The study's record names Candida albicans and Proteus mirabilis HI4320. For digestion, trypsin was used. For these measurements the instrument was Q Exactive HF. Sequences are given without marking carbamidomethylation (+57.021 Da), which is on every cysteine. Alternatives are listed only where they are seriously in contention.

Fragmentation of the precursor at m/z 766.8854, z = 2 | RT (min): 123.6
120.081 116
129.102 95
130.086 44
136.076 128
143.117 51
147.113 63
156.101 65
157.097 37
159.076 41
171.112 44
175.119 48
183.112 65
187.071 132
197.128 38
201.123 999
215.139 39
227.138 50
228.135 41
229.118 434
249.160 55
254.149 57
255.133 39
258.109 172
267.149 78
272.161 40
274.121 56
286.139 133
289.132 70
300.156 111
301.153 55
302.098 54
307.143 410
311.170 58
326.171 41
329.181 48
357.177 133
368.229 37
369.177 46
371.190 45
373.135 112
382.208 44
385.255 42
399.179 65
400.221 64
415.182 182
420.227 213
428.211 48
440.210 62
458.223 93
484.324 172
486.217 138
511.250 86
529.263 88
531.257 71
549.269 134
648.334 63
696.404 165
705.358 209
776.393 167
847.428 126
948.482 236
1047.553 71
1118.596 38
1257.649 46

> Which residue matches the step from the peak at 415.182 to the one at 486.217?
Delta = 71.035; match: alanine (A) (residue mass 71.037).

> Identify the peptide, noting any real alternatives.
  DIADAVTAAGVEICK, 99%

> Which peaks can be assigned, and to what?
129.10 y1-H2O | 130.09 y1-NH3 | 143.12 int AV-CO | 147.11 y1 | 157.10 int GV | 159.08 int AD-CO | 171.11 int AV | 187.07 int AD | 201.12 a2 | 228.14 int AGV | 229.12 b2 | 258.11 int ADA | 272.16 a3 | 274.12 int IC | 286.14 int DAV | 289.13 y2-H2O | 300.16 b3 | 301.15 int TAAG | 307.14 y2 | 357.18 int ADAV | 371.19 int IADA | 415.18 b4 | 420.23 y3 | 458.22 a5 | 486.22 b5 | 531.26 y4-H2O | 549.27 y4 | 648.33 y5 | 705.36 y6 | 776.39 y7 | 847.43 y8 | 948.48 y9 | 1047.55 y10 | 1118.60 y11
Likely interfering peptide: IYGYNNIPDVPLR (2+, m/z 767.41): 175.12 y1 | 385.26 y3 | 484.32 y4 | 696.40 y6 | 1257.65 y11